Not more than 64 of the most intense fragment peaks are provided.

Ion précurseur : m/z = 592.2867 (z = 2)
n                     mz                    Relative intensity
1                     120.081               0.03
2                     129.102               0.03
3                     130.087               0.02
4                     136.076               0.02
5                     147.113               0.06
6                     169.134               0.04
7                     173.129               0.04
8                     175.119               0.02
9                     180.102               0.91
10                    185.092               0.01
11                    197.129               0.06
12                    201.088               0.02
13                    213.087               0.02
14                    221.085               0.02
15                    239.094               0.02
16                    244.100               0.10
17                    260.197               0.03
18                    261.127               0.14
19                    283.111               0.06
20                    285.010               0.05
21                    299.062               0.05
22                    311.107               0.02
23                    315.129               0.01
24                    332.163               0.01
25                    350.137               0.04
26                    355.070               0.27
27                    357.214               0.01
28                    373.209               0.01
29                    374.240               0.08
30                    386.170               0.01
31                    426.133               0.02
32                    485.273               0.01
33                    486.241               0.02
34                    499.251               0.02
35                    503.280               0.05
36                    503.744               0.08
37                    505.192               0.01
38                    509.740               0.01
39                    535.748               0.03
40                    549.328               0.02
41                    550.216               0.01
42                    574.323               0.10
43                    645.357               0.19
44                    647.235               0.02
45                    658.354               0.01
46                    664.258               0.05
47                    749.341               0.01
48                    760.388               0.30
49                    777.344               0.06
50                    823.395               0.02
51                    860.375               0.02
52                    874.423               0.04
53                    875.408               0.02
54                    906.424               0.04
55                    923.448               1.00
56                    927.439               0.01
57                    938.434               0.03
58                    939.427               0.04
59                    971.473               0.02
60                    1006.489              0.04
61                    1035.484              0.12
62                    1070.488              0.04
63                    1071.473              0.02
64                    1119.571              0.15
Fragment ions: [(129.10, "y_1-H2O"), (130.09, "y_1-NH3"), (136.08, "Imm-Y"), (147.11, "y_1"), (197.13, "b_2-CH4SO"), (201.09, "int(AE)"), (260.20, "y_2"), (261.13, "b_2"), (283.11, "int(M(ox)Y-CO)"), (311.11, "int(M(ox)Y)"), (315.13, "int(AEN)"), (350.14, "int(YDA)"), (357.21, "y_3-NH3"), (374.24, "y_3"), (386.17, "int(AAEN)"), (426.13, "int(M(ox)YD)"), (485.27, "y_4-H2O"), (503.28, "y_4"), (503.74, "y_9-CH4SO^2"), (535.75, "y_9^2"), (574.32, "y_5"), (645.36, "y_6"), (760.39, "y_7"), (860.38, "b_8-CH4SO"), (906.42, "y_8-NH3"), (923.45, "y_8"), (1006.49, "y_9-CH4SO"), (1070.49, "y_9")]
Proposed peptides:
  LM(ox)YDAAENIK | very high, 99%
Molecular formula: C51H82N12O18S
Calculated mass: 1182.5591 Da
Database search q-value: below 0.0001
Species: Trichoplusia ni
Observed mass: 1182.559 Da

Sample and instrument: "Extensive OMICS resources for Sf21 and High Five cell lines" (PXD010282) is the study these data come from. Species listed for the study: Spodoptera frugiperda and Trichoplusia ni. Recorded for this sample: strain: High Five; material: cells; extract: tryptic peptides, high pH reversed-phase prefractionated; method: MaxQuant Andromeda peak list, HCD FTMS. Proteolysis: trypsin. Fragment m/z values are singly charged equivalents where a charge could be assigned, and as recorded otherwise.